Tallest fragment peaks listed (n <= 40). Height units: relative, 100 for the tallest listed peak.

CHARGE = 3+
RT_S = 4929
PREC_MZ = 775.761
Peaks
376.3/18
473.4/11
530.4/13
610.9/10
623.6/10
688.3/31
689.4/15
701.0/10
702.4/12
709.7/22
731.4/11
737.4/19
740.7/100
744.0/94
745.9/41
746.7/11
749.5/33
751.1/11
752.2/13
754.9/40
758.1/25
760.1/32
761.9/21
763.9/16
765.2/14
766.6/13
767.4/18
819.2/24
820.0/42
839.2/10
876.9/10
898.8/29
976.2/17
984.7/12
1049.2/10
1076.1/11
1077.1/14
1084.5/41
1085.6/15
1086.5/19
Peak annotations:
y1	376.3
y2	473.4
y3	530.4
b4	688.3
b4 isotope	689.4
b8-H2O(2+)	701.0
y9(2+)	745.9
y10(2+)	820.0
y11(2+)	876.9
b11(2+)	898.8
y13(2+)	984.7
Peptide candidates: {"[+229.1629]-QQSDFPK[+229.1629]ETFEGPK[+229.1629]": "99%"}
Modifications: a TMT 6/10/11-plex tag on the N-terminus, a TMT 6/10/11-plex tag on K7 and a TMT 6/10/11-plex tag on K14; Intensity explained: 25%; Cleavages seen: 7 of 13; Protein: Probable ATP-dependent RNA helicase DHX40 (DHX40, Q8IX18); Protein's organism: Homo sapiens; Neutral mass: 2324.261 Da; Order taken from the database: Q2-S3, P6-E11

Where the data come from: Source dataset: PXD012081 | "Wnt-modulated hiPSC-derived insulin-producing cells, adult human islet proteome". The sample originates from Homo sapiens. The sample: run type: fraction series; material: hiPSC-derived pancreatic endocrine cells and adult pancreatic islets (mixed in TMT pool); extract: basic pH reversed-phase peptide fraction. Protease for the digest: trypsin. How were the spectra acquired? On Orbitrap Fusion, using CID. Expect fragment mass errors of up to 0.5 m/z.